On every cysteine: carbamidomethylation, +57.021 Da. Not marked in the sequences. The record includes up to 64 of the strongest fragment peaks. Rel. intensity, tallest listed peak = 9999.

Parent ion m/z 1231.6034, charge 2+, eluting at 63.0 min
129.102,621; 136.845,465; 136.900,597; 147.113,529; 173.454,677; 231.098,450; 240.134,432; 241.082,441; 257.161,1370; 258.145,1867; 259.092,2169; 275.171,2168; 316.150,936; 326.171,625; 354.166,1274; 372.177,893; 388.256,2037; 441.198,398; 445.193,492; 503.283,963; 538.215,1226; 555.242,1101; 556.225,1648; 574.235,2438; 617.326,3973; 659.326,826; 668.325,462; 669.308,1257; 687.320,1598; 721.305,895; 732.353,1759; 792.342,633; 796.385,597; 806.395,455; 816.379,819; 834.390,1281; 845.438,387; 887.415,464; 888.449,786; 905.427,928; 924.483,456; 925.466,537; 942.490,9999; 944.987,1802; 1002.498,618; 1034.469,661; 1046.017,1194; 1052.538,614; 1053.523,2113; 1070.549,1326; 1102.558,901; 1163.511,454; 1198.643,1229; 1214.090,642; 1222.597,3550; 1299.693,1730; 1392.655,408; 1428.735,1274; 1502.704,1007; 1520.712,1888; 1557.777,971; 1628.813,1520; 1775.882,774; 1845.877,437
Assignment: EEISDLFAEETKQPLDNDIQK
Reliability: almost certain, 99%
Modifications: none | Precursor mass error: +2.5 ppm | Cleavages seen: 19 of 20 | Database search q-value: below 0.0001 | Source protein: Oxidoreductase, YkgE/YkgF-like (SMUL_1318, A0AA86ALB8) | Measured neutral mass: 2461.192 Da | Order taken from the database: none
Fragment assignments:
147.11	y1
275.17	y2
388.26	y3
503.28	y4
617.33	y5
732.35	y6
845.44	y7
942.49	y8
1070.55	y9
1198.64	y10
1299.69	y11
1428.74	y12
1557.78	y13
1628.81	y14
1775.88	y15
888.45	y15^2
944.99	y16^2
1002.50	y17^2
1046.02	y18^2
1102.56	y19^2
259.09	b2
372.18	b3
574.24	b5
687.32	b6
834.39	b7
905.43	b8
1034.47	b9
1163.51	b10
1392.66	b12
1520.71	b13
1845.88	b16
129.10	y1-H2O
257.16	y2-H2O
258.15	y2-NH3
924.48	y8-H2O
925.47	y8-NH3
1052.54	y9-H2O
1053.52	y9-NH3
806.40	y14-NH3^2
241.08	b2-H2O
354.17	b3-H2O
441.20	b4-H2O
556.23	b5-H2O
669.31	b6-H2O
816.38	b7-H2O
887.42	b8-H2O
1502.70	b13-H2O
231.10	a2
659.33	a6
1222.60	parent-H2O^2
316.15	internal ISD
326.17	internal PLD
445.19	internal EISD
555.24	internal PLDND
668.33	internal PLDNDI

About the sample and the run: Organisms in this study: Sulfurospirillum multivorans and Sulfurospirillum cavolei NBRC 109482. Sample details: material: cells; extract: crude extract, short SDS gel cleanup. The enzyme used for digestion was trypsin. Fragment spectra were generated by HCD and measured on Orbitrap Fusion.